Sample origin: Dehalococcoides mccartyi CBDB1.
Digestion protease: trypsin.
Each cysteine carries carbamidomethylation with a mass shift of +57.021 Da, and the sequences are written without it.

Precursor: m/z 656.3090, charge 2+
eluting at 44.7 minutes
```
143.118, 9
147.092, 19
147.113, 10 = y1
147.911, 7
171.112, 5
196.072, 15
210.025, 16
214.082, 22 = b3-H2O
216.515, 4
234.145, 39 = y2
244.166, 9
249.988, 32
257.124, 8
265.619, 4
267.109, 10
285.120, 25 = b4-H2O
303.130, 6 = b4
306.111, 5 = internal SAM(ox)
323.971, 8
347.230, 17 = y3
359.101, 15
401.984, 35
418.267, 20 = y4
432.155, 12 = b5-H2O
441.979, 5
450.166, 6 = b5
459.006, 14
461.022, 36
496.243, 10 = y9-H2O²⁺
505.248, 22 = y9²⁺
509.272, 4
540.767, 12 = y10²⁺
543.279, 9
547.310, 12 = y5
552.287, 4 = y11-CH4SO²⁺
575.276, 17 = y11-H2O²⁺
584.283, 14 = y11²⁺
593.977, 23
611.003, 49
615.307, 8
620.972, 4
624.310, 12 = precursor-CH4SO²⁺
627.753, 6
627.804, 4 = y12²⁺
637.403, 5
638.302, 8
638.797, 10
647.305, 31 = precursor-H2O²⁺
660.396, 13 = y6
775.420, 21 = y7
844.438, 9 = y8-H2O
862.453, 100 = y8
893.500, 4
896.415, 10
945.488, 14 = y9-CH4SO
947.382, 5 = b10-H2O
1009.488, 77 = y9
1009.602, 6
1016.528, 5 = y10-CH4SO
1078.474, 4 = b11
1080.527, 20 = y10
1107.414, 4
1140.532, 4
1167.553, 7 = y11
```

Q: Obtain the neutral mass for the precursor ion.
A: 1310.603 Da, the result of (m/z minus 1.00728) times 2.

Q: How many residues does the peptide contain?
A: The peptide is 13 residues long.

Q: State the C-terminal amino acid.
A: Lysine, written K.

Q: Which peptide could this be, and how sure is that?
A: GSSAM(ox)SDLEALSK
Assignment confidence: high